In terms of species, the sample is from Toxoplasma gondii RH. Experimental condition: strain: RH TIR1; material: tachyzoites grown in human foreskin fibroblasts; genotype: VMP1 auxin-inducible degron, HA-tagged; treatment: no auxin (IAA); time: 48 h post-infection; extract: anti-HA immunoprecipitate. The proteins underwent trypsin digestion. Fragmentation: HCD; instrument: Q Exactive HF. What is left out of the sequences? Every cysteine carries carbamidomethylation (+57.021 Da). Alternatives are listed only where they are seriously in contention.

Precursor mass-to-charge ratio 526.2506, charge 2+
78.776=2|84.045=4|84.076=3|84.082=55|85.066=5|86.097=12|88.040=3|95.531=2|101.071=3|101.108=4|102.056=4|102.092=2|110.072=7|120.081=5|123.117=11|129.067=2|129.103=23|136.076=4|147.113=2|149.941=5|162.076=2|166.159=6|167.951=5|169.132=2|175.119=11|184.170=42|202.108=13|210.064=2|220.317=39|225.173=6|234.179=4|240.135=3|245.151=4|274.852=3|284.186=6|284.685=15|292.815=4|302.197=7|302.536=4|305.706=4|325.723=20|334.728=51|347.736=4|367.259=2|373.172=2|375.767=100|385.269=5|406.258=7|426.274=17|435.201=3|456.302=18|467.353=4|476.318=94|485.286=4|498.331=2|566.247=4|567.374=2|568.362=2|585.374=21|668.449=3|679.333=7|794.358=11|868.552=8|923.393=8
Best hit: KEDLMMER
Certainty: 0.90
PTMs: none; Chemical formula: C42H74N12O15S2; Monoisotopic mass: 1050.4838 Da; Mass error: +2.7 ppm; Intensity explained: 18%; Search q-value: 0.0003; Organism: Toxoplasma gondii; Order taken from the database: M6-E7
Explained peaks:
ion	m/z
Imm-K-NH3	84.082
Imm-L/I	86.097
y6	794.358
y1	175.119
y7	923.393
y5	679.333
Imm-E-H2O	84.045
y4	566.247
a1	101.108
Imm-E	102.056
y3	435.201
b2-H2O	240.135
Imm-D	88.040
b3	373.172